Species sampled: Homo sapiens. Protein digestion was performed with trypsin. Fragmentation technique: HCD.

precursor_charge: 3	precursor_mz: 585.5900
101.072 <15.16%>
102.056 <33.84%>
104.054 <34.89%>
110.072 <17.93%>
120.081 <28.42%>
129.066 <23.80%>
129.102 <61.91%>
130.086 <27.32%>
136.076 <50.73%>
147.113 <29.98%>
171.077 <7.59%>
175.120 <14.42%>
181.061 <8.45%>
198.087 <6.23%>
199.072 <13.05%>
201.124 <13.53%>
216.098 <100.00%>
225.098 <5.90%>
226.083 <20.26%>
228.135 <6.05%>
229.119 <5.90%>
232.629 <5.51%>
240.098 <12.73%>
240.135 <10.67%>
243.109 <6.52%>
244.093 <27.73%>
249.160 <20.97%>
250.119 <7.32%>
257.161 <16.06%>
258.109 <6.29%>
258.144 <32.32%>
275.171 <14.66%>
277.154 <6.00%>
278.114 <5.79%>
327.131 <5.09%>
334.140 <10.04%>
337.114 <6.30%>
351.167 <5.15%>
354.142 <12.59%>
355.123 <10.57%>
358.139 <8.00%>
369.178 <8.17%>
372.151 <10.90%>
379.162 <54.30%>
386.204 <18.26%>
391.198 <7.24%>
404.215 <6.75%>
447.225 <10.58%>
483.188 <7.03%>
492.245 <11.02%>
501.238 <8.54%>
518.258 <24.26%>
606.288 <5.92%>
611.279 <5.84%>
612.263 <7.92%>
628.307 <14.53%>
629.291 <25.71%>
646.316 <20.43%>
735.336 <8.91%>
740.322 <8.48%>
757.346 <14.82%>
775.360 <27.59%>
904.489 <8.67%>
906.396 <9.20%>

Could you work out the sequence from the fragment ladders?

The precursor at m/z 585.5900, charge 3+, has a neutral mass of 1753.748 Da.

From a start of water plus a proton (19.018), the y ions read from the C-terminal end:
y1 147.113: +128.095 = K
y2 275.171: +128.058 = Q
y3 404.215: +129.044 = E
y4 518.258: +114.043 = N
y5 646.316: +128.058 = Q
y6 775.360: +129.044 = E
y7 906.396: +131.036 = M
End of the y ladder to MH+: 848.36 = residues not identified by this step

Here is the b series, read from the N-terminus and starting from a proton (1.007):
b2 216.098: +215.091 = a gap that fits N + T, or Q + S (order open)
b3 379.162: +163.064 = Y
b4 492.245: +113.083 = L/I
b5 606.288: +114.043 = N
b6 735.336: +129.048 = E

Joining the ladders at b 735.336 and y 906.396: 114.03 = N

Combined: <215.091>YLNENMEQNEQK. These steps give only the mass of each gap. L = Leu or Ile.

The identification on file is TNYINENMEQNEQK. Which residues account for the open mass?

Gap 215.091 -> TN (215.091)
Peptide mass: 1753.758 Da (calculated).

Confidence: highly likely
What each peak is:
| m/z | ion |
|---|---|
| 101.072 | imm. Q |
| 102.056 | imm. E |
| 104.054 | imm. M |
| 129.102 | y1-H2O |
| 130.086 | y1-NH3 |
| 136.076 | imm. Y |
| 147.113 | y1 |
| 198.087 | b2-H2O |
| 199.072 | b2-NH3 |
| 216.098 | b2 |
| 226.083 | internal NE-H2O |
| 228.135 | internal IN |
| 240.098 | internal EQ-H2O |
| 243.109 | internal QN |
| 244.093 | internal NE |
| 249.160 | internal YI-CO |
| 250.119 | internal NY-CO |
| 257.161 | y2-H2O |
| 258.109 | internal EQ |
| 258.144 | y2-NH3 |
| 275.171 | y2 |
| 277.154 | internal YI |
| 278.114 | internal NY |
| 351.167 | a3 |
| 354.142 | internal EQN-H2O |
| 358.139 | internal NEN |
| 372.151 | internal EQN |
| 379.162 | b3 |
| 386.204 | y3-H2O |
| 391.198 | internal NYI |
| 404.215 | y3 |
| 492.245 | b4 |
| 518.258 | y4 |
| 606.288 | b5 |
| 628.307 | y5-H2O |
| 629.291 | y5-NH3 |
| 646.316 | y5 |
| 735.336 | b6 |
| 757.346 | y6-H2O |
| 775.360 | y6 |
| 906.396 | y7 |